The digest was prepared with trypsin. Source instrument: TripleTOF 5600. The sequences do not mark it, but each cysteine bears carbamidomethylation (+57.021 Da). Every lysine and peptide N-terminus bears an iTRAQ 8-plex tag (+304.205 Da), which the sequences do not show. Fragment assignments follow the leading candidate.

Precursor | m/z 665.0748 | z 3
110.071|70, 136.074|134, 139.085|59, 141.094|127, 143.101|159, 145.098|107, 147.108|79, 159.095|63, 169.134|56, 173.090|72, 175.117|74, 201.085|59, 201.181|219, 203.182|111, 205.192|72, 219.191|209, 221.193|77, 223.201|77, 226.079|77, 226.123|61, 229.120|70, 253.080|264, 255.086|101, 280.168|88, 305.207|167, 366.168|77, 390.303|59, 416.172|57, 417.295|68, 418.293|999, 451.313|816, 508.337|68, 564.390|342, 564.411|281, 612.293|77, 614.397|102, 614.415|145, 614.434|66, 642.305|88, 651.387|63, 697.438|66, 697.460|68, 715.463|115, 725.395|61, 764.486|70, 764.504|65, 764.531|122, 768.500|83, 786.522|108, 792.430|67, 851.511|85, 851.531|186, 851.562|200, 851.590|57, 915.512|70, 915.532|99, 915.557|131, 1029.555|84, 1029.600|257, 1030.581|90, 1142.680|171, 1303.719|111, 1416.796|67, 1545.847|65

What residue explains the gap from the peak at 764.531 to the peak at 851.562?
The gap comes to 87.031. The residue that fits is serine (S), residue mass 87.032.

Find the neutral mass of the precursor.
In daltons, 1992.203, from (m/z − 1.00728) × 3.

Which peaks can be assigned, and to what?
y1 = 451.313 | y2 = 564.411 | y4 = 764.531 | y5 = 851.562 | b1 = 418.293 | b3 = 614.415 | b4 = 715.463 | b5 = 786.522 | b6 = 915.557 | b7 = 1029.600 | b8 = 1142.680 | b4-H2O = 697.460 | b5-H2O = 768.500 | a1 = 390.303

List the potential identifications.
#1 LPVTAENISSLLK, probability 99%

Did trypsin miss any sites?
The peptide contains none.